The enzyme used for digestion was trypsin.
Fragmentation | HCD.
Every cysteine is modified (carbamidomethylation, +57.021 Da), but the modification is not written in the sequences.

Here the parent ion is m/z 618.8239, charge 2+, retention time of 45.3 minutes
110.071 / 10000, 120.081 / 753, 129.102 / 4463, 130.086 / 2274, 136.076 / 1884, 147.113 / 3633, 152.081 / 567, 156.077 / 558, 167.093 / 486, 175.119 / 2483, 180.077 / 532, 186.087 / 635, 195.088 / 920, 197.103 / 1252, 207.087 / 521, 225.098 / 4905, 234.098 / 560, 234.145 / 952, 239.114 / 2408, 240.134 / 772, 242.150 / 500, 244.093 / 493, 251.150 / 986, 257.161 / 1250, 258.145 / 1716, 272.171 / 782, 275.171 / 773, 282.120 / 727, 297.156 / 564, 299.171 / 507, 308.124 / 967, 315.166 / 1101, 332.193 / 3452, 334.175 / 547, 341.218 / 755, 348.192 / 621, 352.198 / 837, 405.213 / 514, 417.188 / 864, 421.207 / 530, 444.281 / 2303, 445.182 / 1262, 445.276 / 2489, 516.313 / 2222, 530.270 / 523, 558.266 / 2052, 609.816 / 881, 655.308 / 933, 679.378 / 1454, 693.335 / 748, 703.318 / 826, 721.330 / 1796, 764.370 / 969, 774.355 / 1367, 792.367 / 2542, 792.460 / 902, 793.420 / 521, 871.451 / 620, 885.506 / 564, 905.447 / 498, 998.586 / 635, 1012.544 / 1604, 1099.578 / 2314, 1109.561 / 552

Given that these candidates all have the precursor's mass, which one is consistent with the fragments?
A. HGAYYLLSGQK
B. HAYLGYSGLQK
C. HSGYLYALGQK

C fits best. Matches among the b and y ions: 6 for A, 6 for B and 16 for C.

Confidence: confident
Explained peaks:
  147.113 y1
  275.171 y2
  332.193 y3
  445.276 y4
  516.313 y5
  679.378 y6
  792.460 y7
  1012.544 y9
  1099.578 y10
  225.098 b2
  282.120 b3
  445.182 b4
  558.266 b5
  721.330 b6
  792.367 b7
  905.447 b8
  129.102 y1-18
  130.086 y1-17
  257.161 y2-18
  258.145 y2-17
  315.166 y3-17
  207.087 b2-18
  703.318 b6-18
  774.355 b7-18
  197.103 a2
  417.188 a4
  530.270 a5
  693.335 a6
  764.370 a7
  609.816 prec-18^2
  186.087 internal GQ
  242.150 internal ALG
  299.171 internal LGQ
  308.124 internal SGY
  334.175 internal GYL
  348.192 internal LYA
  405.213 internal YALG
  421.207 internal SGYL
  110.071 imm H
  136.076 imm Y